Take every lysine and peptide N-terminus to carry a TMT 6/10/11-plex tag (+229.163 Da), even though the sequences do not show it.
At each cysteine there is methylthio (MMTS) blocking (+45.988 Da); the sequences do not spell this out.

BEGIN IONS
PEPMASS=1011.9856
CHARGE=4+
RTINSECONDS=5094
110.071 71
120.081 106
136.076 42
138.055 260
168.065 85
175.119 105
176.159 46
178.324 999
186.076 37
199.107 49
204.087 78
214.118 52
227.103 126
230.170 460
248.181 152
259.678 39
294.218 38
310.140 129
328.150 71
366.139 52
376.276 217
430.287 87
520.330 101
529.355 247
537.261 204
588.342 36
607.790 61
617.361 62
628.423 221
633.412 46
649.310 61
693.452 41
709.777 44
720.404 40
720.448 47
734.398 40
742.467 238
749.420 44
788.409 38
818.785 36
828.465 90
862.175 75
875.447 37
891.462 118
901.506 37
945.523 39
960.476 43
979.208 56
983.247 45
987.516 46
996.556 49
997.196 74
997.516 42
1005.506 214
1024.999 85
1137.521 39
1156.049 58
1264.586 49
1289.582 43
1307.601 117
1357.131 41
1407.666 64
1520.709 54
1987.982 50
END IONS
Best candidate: TVVVNCNPETVSTDFDECDKLYFEELSLER [0.99]
Mods: only the fixed ones
Theoretical neutral mass: 4043.8918 Da
Precursor error: +5.3 ppm
Bonds covered: 16 of 29
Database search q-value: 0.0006
Taxon: Mus musculus
Measured neutral mass: 4043.913 Da
Order not shown by the fragments: T1-V2, P8-E9, S12-D14, F15-D16, C18-D19, K20-F23, L26-E29
Labelled peaks: immonium F (120.08), immonium Y (136.08), y1 (175.12), intact tag (230.17), internal-PET-H2O (310.14), internal-PET (328.15), b2 (430.29), b3 (529.36), y5 (617.36), b4 (628.42), b5 (742.47), y11^2+ (828.47), y7 (875.45), b6 (891.46), y13^2+ (960.48), b7 (1005.51), y14^2+ (1025.00), y16^2+ (1156.05), y19^2+ (1307.60), y20^2+ (1357.13), y21^2+ (1407.67), y23^2+ (1520.71)

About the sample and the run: Sample from Mus musculus. Proteins were cut into peptides with trypsin. The experiment used Orbitrap Fusion Lumos as its mass spectrometer.